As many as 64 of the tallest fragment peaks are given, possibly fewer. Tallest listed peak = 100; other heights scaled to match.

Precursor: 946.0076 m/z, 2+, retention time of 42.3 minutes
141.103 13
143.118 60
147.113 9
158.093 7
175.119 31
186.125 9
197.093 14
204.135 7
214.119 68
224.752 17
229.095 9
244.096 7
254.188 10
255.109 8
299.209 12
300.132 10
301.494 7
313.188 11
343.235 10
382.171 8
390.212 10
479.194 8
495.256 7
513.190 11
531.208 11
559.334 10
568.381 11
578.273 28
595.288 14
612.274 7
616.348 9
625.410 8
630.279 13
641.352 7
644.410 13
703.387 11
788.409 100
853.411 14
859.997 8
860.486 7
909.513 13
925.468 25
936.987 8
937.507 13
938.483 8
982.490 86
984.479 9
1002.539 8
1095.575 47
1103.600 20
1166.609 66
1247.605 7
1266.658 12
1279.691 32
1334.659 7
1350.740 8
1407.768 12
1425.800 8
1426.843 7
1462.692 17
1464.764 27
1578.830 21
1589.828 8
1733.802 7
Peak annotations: y8 at 788.409, y10 at 982.490, b2 at 214.119, y12 at 1166.609, y11 at 1095.575, y13 at 1279.691, y1 at 175.119, y6 at 578.273, y16 at 1464.764, y9 at 925.468, y17 at 1578.830, b12 at 1103.600, b2-NH3 at 197.093, b7-NH3 at 595.288, parent-NH3(2+) at 937.507, b10 at 909.513, y15 at 1407.768, b3 at 313.188, y4 at 390.212, int(NGGA) at 300.132, int(NGG) at 229.095, a2 at 186.125, y14 at 1350.740, parent-H2O(2+) at 936.987, y1-NH3 at 158.093
Leading candidate: VNVNGGAIALGHPIGMSGAR (99%)
Mods: none | Precursor error: +5.9 ppm | Intensity explained: 62% | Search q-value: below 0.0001 | From protein: Probable acetyl-CoA acetyltransferase (OGH68_25190, A0ABY6IBR1) | Protein positions: 343-362 | Precursor neutral mass: 1890.001 Da | Order taken from the database: V1-N2, P13-I14, G15-M16, S17-A19

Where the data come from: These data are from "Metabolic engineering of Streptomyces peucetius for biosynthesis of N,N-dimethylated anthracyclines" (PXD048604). Species sampled: Streptomyces peucetius subsp. caesius. The proteins underwent trypsin digestion. Mass spectrometer Q Exactive HF, fragmentation HCD.